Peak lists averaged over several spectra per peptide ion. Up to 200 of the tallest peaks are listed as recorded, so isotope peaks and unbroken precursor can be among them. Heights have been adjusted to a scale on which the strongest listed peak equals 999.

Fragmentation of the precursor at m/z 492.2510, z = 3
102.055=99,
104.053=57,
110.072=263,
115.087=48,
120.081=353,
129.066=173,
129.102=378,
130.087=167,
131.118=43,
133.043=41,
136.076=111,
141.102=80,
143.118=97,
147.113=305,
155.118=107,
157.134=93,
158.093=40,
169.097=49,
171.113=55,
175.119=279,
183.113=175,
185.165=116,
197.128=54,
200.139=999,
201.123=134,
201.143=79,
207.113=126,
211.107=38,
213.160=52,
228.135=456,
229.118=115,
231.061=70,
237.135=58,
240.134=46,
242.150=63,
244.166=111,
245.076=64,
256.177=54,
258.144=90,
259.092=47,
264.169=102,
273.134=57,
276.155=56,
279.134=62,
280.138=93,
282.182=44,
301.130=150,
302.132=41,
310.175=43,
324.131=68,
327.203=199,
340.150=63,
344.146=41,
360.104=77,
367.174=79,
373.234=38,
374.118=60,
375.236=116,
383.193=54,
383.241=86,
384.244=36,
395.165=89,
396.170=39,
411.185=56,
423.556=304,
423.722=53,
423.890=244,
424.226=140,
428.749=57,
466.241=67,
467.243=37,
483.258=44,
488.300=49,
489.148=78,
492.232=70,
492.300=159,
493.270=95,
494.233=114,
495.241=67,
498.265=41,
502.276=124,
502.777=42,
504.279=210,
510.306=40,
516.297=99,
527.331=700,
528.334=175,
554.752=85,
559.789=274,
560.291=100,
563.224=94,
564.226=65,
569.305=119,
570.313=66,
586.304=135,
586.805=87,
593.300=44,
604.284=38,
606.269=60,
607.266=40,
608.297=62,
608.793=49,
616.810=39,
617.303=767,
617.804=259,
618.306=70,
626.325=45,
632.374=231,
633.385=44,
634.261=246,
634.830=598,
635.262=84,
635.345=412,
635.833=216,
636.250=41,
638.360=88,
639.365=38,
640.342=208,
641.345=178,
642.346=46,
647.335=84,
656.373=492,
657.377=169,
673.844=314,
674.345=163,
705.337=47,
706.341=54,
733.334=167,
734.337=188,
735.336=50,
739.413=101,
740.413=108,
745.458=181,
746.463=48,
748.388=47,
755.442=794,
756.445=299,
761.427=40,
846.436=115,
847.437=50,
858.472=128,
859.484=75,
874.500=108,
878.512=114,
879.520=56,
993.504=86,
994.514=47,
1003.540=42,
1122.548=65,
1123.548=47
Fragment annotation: y1 +R = 175.119, y3 +SI = 375.236, y4 +E = 504.279, y5 +K = 632.374, y6 +L = 745.458, y6^2 = 373.234, y7 +Q[Deamidated] = 874.500, y8 +E = 1003.540, y8^2 = 502.276, y9^2 +D = 559.789, y10^2 +D = 617.303, y11^2 +L = 673.844, b2 +GA = 129.066, b3 +L = 242.150, y1-17 = 158.093, y7-18^2 = 428.749, y10-18^2 = 608.297, imm E = 102.055, y8^2 M+1 = 502.777, y9^2 M+1 = 560.291, y10-18^2 M+1 = 608.793, y10^2 M+1 = 617.804, y10^2 M+2 = 618.306, y5 M+1 = 633.385, y11^2 M+1 = 674.345, y6 M+1 = 746.463
Assignment: GALDDEQ[Deamidated]LKESIR
Assignment confidence: almost certain, 99%
Modifications: deamidation on Q7
Chemical formula: C61H103N17O25
Theoretical neutral mass: 1473.7311 Da
Cleavages seen: 10 of 12
Order not fixed by the main ion series: G1-A2, S11-I12

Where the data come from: Source organism: Escherichia coli. Fragmented using HCD.